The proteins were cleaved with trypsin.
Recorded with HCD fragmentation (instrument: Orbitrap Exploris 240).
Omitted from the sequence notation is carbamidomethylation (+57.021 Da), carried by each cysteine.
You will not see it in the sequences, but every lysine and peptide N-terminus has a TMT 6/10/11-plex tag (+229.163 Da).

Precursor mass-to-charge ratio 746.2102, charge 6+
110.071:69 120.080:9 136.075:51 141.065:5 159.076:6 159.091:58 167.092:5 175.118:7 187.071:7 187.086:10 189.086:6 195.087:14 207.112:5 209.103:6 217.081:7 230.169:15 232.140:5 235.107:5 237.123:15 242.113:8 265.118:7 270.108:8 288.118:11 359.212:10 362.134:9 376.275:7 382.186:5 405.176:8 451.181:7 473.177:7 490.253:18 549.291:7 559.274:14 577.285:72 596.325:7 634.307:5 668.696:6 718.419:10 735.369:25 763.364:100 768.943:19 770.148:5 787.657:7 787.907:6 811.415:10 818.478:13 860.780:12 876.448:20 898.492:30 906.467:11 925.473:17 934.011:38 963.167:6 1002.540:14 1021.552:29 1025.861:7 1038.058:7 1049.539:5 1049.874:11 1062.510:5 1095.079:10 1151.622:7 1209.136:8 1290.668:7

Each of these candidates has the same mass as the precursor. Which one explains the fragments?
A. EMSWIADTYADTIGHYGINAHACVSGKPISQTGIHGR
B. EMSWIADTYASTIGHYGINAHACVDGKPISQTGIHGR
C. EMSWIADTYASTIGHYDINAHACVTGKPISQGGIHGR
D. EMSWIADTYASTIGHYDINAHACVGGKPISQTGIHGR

EMSWIADTYASTIGHYDINAHACVTGKPISQGGIHGR, option C. How many b and y ions does each candidate match? 10 for A, 16 for B, 29 for C and 25 for D.

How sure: 0.99
Peak identities: 175.118 is y1+ | 232.140 is y2+ | 596.325 is y6+ | 811.415 is y8+ | 1021.552 is y10+ | 718.419 is y12++ | 768.943 is y13++ | 818.478 is y14++ | 898.492 is y15++ | 934.011 is y16++ | 1002.540 is y17++ | 668.696 is y17+++ | 1038.058 is y18++ | 1095.079 is y19++ | 1151.622 is y20++ | 1209.136 is y21++ | 1290.668 is y22++ | 860.780 is y22+++ | 906.467 is y23+++ | 925.473 is y24+++ | 963.167 is y25+++ | 1025.861 is y27+++ | 1049.539 is y28+++ | 359.212 is b1+ | 490.253 is b2+ | 577.285 is b3+ | 763.364 is b4+ | 876.448 is b5+ | 1062.510 is b7+ | 559.274 is b3-H2O+ | 549.291 is a3+ | 735.369 is a4+ | 141.065 is int(AS-H2O) | 159.076 is int(AS) | 167.092 is int(GH-CO) | 187.071 is int(AD) | 189.086 is int(ST) | 195.087 is int(GH) | 207.112 is int(YA-CO) | 209.103 is int(AH) | 217.081 is int(DT) | 235.107 is int(YA) | 237.123 is int(TY-CO) | 265.118 is int(TY) | 270.108 is int(ADT-H2O) | 288.118 is int(ADT) | 451.181 is int(ADTY) | 473.177 is int(GHYD) | 110.071 is H immonium | 136.075 is Y immonium | 159.091 is W immonium | 230.169 is intact tag | 1049.874 is y28+++ isotope